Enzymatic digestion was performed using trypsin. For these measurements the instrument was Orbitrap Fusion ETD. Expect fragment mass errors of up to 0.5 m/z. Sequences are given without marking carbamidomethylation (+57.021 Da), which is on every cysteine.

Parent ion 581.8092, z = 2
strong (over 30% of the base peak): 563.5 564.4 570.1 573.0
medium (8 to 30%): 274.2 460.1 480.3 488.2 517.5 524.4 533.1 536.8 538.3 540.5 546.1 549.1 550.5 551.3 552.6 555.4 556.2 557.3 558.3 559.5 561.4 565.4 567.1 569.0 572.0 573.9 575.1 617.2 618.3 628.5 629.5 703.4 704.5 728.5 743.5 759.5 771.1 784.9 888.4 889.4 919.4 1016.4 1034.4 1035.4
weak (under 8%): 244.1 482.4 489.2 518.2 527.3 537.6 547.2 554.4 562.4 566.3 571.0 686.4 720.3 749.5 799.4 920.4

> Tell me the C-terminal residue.
Lysine, symbol K.

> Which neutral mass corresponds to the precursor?
Neutral mass: 1161.604 Da; formula: (m/z − 1.00728) × 2.

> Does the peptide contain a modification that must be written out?
Negative.

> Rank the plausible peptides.
#1 KDTDWLKEK (0.98)

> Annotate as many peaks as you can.
- y4, 517.5
- y5, 703.4
- y7, 919.4
- y8, 1034.4
- b2, 244.1
- b4, 460.1
- b6, 759.5
- b8, 1016.4
- y5-17, 686.4
- prec-18^2, 573.0
- y5 isotope, 704.5
- y7 isotope, 920.4
- y8 isotope, 1035.4

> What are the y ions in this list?
y4, y5, y7 and y8.

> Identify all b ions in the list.
b2, b4, b6 and b8.

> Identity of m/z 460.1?
At m/z 460.1: b4, corresponding to the first 4 residues (KDTD), charge 1+.